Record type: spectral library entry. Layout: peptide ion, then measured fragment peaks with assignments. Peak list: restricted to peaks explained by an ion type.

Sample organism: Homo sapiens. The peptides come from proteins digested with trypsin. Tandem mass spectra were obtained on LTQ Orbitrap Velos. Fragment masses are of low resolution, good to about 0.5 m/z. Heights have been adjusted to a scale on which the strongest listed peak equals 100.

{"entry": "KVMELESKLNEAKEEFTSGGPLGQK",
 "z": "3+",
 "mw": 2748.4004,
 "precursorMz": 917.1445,
 "mz_array": [686.65, 743.30, 844.35, 868.51, 879.87, 903.34, 953.32, 991.44, 1004.51, 1010.80, 1047.62, 1076.28, 1120.46, 1131.99, 1209.75, 1238.27, 1249.43, 1261.89, 1377.57],
 "intensity_array": [23, 46, 46, 29, 60, 50, 56, 56, 61, 34, 22, 40, 27, 39, 100, 42, 33, 62, 39],
 "ann": ["b12(2+)", "y8", "y9", "b24(3+) or y24-H2O(3+)", "b15(2+)", "y17(2+)", "b16(2+)", "y10", "b17(2+)", "y19(2+)", "b18(2+)", "b19(2+)", "y11", "y21(2+)", "b22(2+)", "b23(2+)", "y12", "y23(2+)", "y13"]}
Certainty: confident

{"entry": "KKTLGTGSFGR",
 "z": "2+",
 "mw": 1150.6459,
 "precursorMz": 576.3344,
 "mz_array": [175.29, 512.44, 567.66, 681.35, 682.17, 776.42, 794.46, 877.43, 895.40],
 "intensity_array": [9, 56, 100, 32, 9, 11, 21, 19, 68],
 "ann": ["y1", "y10(2+)", "precursor-H2O(2+)", "y7", "y7 M+1", "y8-H2O", "y8", "y9-H2O", "y9"]}
Certainty: confident